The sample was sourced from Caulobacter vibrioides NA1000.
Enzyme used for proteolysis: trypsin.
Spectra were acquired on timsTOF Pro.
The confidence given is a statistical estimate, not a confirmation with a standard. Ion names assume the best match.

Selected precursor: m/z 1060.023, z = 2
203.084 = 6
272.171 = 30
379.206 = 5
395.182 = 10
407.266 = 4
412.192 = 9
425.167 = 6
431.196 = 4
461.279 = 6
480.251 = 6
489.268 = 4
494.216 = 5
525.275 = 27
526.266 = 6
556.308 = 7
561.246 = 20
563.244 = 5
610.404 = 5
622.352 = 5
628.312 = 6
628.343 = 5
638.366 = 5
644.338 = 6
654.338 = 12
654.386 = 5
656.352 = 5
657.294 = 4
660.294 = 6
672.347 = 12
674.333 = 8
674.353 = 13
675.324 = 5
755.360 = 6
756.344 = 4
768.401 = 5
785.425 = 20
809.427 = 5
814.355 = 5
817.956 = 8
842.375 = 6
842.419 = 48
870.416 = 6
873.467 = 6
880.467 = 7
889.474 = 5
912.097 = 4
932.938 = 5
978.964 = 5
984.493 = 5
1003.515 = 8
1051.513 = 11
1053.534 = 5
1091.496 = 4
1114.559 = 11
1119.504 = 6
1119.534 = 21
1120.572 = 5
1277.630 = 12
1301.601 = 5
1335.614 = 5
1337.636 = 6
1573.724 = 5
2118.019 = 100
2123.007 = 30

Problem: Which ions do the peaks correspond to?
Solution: y7 (842.419) | y2 (272.171) | b4 (525.275) | y10 (1119.534) | y4 (561.246) | b6 (785.425) | b5-H2O (654.338) | b11 (1277.630) | b5 (672.347) | p-NH3 2+ (1051.513) | b10 (1114.559) | b3 (412.192) | y5 (674.333) | internal-IFIS (461.279) | y5-NH3 (657.294)

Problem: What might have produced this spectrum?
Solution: FTYIFISQGGYPAIC[Carbamidomethyl]EPR (0.99)

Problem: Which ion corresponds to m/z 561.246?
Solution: Peak m/z 561.246 -> y4: the last 4 residues (CEPR), charge 1+.

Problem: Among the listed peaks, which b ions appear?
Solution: b3, b4, b5, b6, b10 and b11.